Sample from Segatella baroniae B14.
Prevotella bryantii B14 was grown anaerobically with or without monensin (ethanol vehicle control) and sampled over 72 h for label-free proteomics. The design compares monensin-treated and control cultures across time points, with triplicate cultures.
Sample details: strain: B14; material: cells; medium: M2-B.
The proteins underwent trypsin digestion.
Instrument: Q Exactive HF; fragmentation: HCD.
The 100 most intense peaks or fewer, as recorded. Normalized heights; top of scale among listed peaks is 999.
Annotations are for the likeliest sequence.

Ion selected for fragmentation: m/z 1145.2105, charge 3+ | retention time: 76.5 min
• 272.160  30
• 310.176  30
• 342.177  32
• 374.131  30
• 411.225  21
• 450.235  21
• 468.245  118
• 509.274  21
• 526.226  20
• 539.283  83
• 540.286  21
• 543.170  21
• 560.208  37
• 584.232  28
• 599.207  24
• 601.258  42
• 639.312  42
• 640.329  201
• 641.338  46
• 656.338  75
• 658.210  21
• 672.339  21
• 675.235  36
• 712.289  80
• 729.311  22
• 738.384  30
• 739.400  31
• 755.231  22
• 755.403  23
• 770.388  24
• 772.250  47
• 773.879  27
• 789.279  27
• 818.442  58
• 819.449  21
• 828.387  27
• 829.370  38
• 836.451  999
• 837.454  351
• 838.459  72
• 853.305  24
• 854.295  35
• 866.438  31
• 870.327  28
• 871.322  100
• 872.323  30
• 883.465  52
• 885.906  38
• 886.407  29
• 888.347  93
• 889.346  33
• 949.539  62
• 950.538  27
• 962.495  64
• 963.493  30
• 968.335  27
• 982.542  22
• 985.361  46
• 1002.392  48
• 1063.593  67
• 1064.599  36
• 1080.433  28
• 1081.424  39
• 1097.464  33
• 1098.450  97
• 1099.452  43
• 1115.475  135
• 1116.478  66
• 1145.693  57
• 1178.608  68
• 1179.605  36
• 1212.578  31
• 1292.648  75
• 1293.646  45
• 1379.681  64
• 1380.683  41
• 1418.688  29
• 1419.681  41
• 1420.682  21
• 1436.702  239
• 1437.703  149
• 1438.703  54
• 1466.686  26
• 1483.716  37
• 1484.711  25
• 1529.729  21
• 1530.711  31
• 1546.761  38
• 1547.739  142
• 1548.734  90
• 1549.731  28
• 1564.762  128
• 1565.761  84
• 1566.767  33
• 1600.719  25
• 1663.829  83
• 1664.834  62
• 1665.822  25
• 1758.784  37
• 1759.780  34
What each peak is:
- 836.451: y8
- 837.454: y8 iso1
- 1436.702: y14
- 640.329: y6
- 1437.703: y14 iso1
- 1547.739: y15-NH3
- 1115.475: b10
- 1564.762: y15
- 468.245: y4
- 871.322: b8-NH3
- 1098.450: b10-NH3
- 888.347: b8
- 1548.734: y15-NH3 iso1
- 1565.761: y15 iso1
- 539.283: y5
- 1663.829: y16
- 1292.648: y12
- 838.459: y8 iso2
- 1178.608: y11
- 1116.478: b10 iso1
- 1379.681: y13
- 949.539: y9
- 1664.834: y16 iso1
- 818.442: y8-H2O
- 1438.703: y14 iso2
- 1002.392: b9
- 772.250: b7-NH3
- 641.338: y6 iso1
- 985.361: b9-NH3
- 1293.646: y12 iso1
- 1099.452: b10-NH3 iso1
- 1380.683: y13 iso1
- 1419.681: y14-NH3
- 1546.761: y15-H2O
- 560.208: b5
- 1179.605: y11 iso1
- 675.235: b6
- 1566.767: y15 iso2
- 889.346: b8 iso1
- 1097.464: b10-H2O
- 342.177: internal LNN
- 739.400: y7
- 272.160: internal VTA
- 872.323: b8-NH3 iso1
- 310.176: y2
- 374.131: b4
- 1418.688: y14-H2O
- 1549.731: y15-NH3 iso2
- 773.879: y15-H2O++
- 789.279: b7
- 950.538: y9 iso1
- 1420.682: y14-NH3 iso1
- 450.235: y4-H2O
- 411.225: y3
- 658.210: b6-NH3
- 540.286: y5 iso1
- 819.449: y8-H2O iso1
ID: SDGNWDNVNIGGSLNNLVQGSNDNIPVTAGTYK
P(correct): 99%
Runners-up: nothing close
Modified residues: none | Chemical formula: C145H225N43O54 | Calculated monoisotopic mass: 3432.6182 Da | Cleavages seen: 21 of 32 | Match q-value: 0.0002 | Taxon: Segatella baroniae